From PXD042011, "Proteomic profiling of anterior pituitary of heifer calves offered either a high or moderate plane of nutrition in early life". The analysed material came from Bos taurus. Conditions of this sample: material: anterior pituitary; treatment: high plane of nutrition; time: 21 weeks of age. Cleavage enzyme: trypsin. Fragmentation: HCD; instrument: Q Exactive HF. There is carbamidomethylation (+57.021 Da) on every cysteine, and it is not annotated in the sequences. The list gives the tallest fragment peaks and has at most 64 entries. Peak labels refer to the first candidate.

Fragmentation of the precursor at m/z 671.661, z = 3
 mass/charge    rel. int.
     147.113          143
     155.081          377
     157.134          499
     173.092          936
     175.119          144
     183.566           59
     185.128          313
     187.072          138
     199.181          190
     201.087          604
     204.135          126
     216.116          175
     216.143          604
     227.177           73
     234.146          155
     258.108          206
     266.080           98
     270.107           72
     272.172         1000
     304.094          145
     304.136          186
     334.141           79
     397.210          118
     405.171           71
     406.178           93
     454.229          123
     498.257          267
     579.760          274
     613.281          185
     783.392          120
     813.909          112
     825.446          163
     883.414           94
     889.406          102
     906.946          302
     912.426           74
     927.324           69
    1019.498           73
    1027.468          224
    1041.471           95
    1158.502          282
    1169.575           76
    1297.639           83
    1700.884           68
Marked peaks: y1+ 147.113, y2+ 234.146, y3+ 397.210, y4+ 498.257, y5+ 613.281, y7+ 783.392, y8+ 912.426, y9+ 1041.471, y10+ 1169.575, y11+ 1297.639, y14++ 813.909, y16++ 906.946, b2+ 201.087, b3+ 258.108, a2+ 173.092
Putative IDs:
1) AEGETEVKKEEAVDTYSK 99%
Modifications: none; Chemical formula: C85H137N21O35; Theoretical neutral mass: 2011.9586 Da; Share of listed intensity explained: 37%; Source protein: Spermatid perinuclear RNA-binding protein (STRBP, Q08E27); Protein's organism: Bos taurus; Observed mass: 2011.961 Da; Residues whose order the peaks leave open: A1-E2, T5-V7, A12-V13
Likely co-fragmented peptide: AIMGSGKEDYSGK (2+), giving b2+ 185.128, y2+ 204.135, y4+ 454.229, y8+ 883.414, b9+ 889.406, y10+ 1027.468, y11+ 1158.502